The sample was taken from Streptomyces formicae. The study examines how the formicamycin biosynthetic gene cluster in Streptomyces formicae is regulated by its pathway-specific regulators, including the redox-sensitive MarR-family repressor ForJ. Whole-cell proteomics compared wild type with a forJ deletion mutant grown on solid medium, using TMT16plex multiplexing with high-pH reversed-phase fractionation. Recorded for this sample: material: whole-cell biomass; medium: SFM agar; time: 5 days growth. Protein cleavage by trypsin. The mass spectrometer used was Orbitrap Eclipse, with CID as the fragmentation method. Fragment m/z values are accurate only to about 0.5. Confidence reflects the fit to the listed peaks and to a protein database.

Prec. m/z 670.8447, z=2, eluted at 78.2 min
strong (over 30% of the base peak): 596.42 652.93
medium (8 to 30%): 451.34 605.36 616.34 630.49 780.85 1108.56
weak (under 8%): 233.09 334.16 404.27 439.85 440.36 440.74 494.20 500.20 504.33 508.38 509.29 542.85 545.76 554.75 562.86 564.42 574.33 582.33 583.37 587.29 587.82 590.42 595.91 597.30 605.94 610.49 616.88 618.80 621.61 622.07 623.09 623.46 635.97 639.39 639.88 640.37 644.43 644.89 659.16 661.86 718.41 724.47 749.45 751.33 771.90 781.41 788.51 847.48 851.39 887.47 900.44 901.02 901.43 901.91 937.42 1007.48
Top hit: [TMTpro]-VWQEC[Carbamidomethyl]TTL
Reliability: 0.99
Alternative assignments: none
Intensity explained: 19% | Bond coverage: 6 of 7 | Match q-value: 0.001 | Protein's organism: Streptomyces formicae | Measured neutral mass: 1339.675 Da
Ions assigned: y2 233.09, y3 334.16, b1 404.27, y4 494.20, b2 590.42, y5-H2O or b7^2 605.36, prec-H2O^2 661.86, b3 718.41, b4 847.48, y7 937.42, b5 1007.48, b6 1108.56